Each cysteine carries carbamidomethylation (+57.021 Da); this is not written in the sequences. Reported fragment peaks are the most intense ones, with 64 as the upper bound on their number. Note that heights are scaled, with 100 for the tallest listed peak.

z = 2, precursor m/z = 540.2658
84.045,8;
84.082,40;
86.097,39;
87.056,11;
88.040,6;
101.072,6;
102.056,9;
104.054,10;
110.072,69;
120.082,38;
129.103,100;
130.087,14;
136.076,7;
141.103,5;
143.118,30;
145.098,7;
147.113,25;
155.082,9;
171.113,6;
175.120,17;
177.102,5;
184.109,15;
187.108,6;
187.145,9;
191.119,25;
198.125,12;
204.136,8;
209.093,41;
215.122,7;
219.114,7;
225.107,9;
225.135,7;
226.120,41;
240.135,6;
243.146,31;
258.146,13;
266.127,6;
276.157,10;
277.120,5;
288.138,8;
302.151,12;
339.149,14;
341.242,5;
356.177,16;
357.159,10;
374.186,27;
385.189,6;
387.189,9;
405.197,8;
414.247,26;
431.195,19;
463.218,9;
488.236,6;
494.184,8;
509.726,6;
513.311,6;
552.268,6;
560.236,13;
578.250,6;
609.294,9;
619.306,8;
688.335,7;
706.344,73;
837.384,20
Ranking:
#1 NKMPGFEEK 99%
Mods: none; Molecular formula: C47H74N12O15S; Theoretical neutral mass: 1078.5117 Da; Precursor error: +4.9 ppm; Explained intensity: 55%; Backbone bonds with an ion: 7 of 8; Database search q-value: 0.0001; Neutral mass: 1078.517 Da; Residues whose order the peaks leave open: N1-K2
What each peak is: y1 = 147.113; y2 = 276.157; y3 = 405.197; y4 = 552.268; y5 = 609.294; y6 = 706.344; y7 = 837.384; b2 = 243.146; b3 = 374.186; y1-H2O = 129.103; y1-NH3 = 130.087; y2-H2O = 258.146; y3-H2O = 387.189; y6-H2O = 688.335; b2-H2O = 225.135; b2-NH3 = 226.120; b3-H2O = 356.177; b3-NH3 = 357.159; a1 = 87.056; internal PGF = 302.151; internal PGFE = 431.195; internal PGFEE = 560.236; imm(E-H2O) = 84.045; imm(K-NH3) = 84.082; imm(E) = 102.056; imm(M) = 104.054; imm(F) = 120.082

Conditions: Organisms in this study: Candidatus Kuenenia stuttgartensis and Candidatus Brocadia sapporoensis. Conditions of this sample: material: enrichment culture biomass. The digest was prepared with trypsin. Run on Q Exactive, fragmented with HCD.